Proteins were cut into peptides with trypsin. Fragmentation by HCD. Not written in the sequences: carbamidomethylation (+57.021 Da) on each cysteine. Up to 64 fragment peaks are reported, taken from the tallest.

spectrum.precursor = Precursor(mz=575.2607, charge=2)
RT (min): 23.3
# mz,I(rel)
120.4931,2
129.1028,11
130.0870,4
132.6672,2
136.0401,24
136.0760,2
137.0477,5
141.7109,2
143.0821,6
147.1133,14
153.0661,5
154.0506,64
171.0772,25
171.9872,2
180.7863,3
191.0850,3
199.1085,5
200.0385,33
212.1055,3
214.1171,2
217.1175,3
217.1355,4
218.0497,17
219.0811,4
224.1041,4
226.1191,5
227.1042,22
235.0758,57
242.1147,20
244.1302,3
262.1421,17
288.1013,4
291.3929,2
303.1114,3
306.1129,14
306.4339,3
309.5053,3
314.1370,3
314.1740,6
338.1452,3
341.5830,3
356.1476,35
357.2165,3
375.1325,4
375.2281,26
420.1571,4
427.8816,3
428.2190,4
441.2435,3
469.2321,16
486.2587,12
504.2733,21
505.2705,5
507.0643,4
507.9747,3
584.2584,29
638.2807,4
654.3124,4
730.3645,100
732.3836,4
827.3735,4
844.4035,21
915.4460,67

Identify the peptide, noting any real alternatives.
SM[Oxidation]ANPEELDK, 0.99

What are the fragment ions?
129.1028	y1-H2O
130.0870	y1-NH3
147.1133	y1
171.0772	b2-CH4SO
191.0850	internal M[Oxidation]A-CO
199.1085	internal PE-CO
212.1055	internal NP
219.0811	internal M[Oxidation]A
227.1042	internal PE
235.0758	b2
242.1147	b3-CH4SO
244.1302	y2-H2O
262.1421	y2
288.1013	b3-H2O
306.1129	b3
356.1476	internal PEE
357.2165	y3-H2O
375.2281	y3
420.1571	b4
469.2321	internal PEEL
486.2587	y4-H2O
504.2733	y4
584.2584	internal PEELD
730.3645	y6
844.4035	y7
915.4460	y8

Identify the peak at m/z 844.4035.
The peak at m/z 844.4035 is assigned to y7, which represents the last 7 residues (NPEELDK), charge 1+.

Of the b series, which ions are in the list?
b2, b3 and b4.

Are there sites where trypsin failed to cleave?
No missed cleavages.

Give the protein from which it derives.
Forkhead box protein N4 (FOXN4, Q96NZ1), residues 296 to 305.